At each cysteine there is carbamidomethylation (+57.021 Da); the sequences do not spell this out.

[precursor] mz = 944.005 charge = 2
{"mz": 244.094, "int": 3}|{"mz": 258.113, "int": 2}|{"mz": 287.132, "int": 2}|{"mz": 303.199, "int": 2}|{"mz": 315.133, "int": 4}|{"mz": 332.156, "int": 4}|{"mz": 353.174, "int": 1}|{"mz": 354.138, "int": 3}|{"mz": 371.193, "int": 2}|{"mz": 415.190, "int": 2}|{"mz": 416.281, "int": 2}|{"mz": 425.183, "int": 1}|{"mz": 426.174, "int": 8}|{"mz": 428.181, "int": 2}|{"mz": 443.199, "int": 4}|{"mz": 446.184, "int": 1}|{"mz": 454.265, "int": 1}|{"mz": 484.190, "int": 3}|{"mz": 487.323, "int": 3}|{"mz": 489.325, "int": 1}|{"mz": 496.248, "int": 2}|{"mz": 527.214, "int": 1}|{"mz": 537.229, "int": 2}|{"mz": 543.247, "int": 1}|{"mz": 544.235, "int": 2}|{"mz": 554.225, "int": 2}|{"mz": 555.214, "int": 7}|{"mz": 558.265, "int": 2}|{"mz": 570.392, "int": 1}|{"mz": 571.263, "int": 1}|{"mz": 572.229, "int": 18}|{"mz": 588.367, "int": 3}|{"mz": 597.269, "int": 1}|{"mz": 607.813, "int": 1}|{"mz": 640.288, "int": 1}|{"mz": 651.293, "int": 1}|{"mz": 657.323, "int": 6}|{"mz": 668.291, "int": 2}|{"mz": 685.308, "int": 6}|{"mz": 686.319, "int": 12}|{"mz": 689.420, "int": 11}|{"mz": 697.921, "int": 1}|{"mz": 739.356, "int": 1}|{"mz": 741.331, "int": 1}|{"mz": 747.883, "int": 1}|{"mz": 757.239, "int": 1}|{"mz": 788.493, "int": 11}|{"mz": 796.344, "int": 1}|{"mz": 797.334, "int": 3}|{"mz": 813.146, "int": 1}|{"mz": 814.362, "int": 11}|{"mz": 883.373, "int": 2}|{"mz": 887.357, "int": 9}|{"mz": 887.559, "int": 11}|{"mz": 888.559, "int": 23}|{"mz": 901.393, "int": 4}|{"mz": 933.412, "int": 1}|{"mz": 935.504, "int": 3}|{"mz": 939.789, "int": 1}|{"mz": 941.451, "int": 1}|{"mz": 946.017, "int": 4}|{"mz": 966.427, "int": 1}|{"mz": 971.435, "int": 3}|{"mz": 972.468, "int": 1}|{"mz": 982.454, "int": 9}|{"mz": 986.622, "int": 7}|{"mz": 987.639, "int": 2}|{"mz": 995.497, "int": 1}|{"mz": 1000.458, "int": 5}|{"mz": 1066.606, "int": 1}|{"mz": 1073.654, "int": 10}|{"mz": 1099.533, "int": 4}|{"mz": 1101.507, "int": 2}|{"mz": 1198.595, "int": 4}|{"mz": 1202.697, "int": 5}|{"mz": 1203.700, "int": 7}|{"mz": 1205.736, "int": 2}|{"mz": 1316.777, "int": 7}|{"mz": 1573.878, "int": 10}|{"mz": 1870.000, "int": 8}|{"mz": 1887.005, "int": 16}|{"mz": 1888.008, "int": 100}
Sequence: AGDAQELESVVVTTALGVK
P(correct): 99%
Elemental formula: C81H139N21O30
Backbone bonds with an ion: 13 of 18
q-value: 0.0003
Observed mass: 1885.995 Da
Residues the ladder does not order: A1-D3, Q5-E6, G17-K19
Assignments: [(303.199, "y3 +GVK"), (416.281, "y4 +L"), (487.323, "y5 +A"), (588.367, "y6 +T"), (689.420, "y7 +T"), (788.493, "y8 +V"), (887.559, "y9 +V"), (986.622, "y10 +V"), (1073.654, "y11 +S"), (1202.697, "y12 +E"), (244.094, "b3 +AGD"), (315.133, "b4 +A"), (572.229, "b6 +QE"), (685.308, "b7 +L"), (814.362, "b8 +E"), (901.393, "b9 +S"), (1000.458, "b10 +V"), (1099.533, "b11 +V"), (1198.595, "b12 +V"), (425.183, "b5-18"), (554.225, "b6-18"), (555.214, "b6-17"), (668.291, "b7-17"), (796.344, "b8-18"), (797.334, "b8-17"), (883.373, "b9-18"), (982.454, "b10-18"), (544.235, "a6"), (657.323, "a7"), (972.468, "a10"), (935.504, "prec-17(2+)"), (1887.005, "prec"), (371.193, "int QEL"), (1203.700, "y12 isotope")]

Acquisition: The sample is from Flavobacterium johnsoniae. Membranes pelleted by ultracentrifugation, inner membrane solubilized with N-lauroylsarcosine; FASP trypsin digestion; nanoElute2 60 min gradient, C18 25 cm column; timsTOF Pro PASEF; PEAKS label-free quantification. The protease used was trypsin. For these measurements the instrument was timsTOF Pro.